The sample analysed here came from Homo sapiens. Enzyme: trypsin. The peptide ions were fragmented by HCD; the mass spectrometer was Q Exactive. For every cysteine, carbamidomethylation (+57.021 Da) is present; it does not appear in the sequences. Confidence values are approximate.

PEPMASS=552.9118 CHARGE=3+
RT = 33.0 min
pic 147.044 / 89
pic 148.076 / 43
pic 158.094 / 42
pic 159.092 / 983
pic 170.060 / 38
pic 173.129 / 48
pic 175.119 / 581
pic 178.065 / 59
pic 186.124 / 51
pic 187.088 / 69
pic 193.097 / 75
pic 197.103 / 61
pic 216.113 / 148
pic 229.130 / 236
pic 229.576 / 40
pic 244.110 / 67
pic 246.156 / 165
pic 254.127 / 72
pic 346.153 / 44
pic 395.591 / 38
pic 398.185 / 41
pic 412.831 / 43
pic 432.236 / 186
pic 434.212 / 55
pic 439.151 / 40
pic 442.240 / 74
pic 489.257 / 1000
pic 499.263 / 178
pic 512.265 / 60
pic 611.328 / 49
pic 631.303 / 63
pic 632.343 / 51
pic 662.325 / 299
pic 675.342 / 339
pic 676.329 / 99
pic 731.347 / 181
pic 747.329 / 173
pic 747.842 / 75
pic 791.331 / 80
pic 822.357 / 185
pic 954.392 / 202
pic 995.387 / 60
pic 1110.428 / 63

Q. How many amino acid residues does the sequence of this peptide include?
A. Peptide length = 13 residues.

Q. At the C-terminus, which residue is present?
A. Arginine, i.e. R.

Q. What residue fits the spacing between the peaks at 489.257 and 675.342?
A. Delta = 186.085; match: tryptophan (W) (residue mass 186.079).

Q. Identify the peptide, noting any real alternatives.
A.
1. YGGRIDCCWGWAR | near certain, 99%

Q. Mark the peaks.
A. 489.257 y4, 159.092 imm(W), 175.119 y1, 675.342 y5, 662.325 b6, 229.130 y2-NH3, 432.236 y3, 822.357 b7, 747.329 y12++, 246.156 y2, 216.113 int(WG-CO), 193.097 a2, 442.240 int(GRID), 244.110 int(WG), 1110.428 y8, 434.212 b4, 158.094 y1-NH3

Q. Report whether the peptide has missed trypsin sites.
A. 1 found, after R4.

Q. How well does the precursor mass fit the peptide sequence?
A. Error +3.0 ppm vs. calculated m/z 552.9101.

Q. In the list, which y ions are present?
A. y1, y2, y3, y4, y5, y8 and y12.

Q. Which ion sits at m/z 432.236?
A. Ion y3 is the peak at m/z 432.236: the last 3 residues (WAR), charge 1+.